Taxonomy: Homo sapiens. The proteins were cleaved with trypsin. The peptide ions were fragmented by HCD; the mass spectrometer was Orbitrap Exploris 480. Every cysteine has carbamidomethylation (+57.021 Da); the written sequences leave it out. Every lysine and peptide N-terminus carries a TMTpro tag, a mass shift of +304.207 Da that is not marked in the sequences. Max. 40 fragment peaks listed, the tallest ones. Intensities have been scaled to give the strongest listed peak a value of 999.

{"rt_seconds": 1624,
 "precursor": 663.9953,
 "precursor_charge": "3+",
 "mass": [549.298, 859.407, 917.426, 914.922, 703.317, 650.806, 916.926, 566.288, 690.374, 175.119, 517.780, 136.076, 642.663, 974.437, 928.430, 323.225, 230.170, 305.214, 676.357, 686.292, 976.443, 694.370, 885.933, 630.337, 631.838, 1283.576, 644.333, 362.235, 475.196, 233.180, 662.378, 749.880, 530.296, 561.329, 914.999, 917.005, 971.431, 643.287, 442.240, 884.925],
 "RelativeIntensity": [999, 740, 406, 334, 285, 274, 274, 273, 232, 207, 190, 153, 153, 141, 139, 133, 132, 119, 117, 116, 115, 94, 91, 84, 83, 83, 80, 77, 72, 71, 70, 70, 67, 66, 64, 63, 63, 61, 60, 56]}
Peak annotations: 175.12: y1+, 305.21: cleaved tag, 362.24: b1+, 475.20: y4-NH3+, 561.33: b4+, 566.29: b9++, 642.66: precursor-CH4SO+++, 644.33: b11++, 650.81: y13++, 662.38: a5+, 686.29: y7-NH3+, 690.37: b5+, 703.32: y7+, 749.88: b14++, 859.41: y9+, 974.44: y10+, 1283.58: y13-NH3+
Candidate peptides:
1. GAAGEP(ox)GRDGVPGGP(ox)GM(ox)R | outside chance, 35%
2. another sequence or form | favoured, 65%
Precursor neutral mass: 1988.964 Da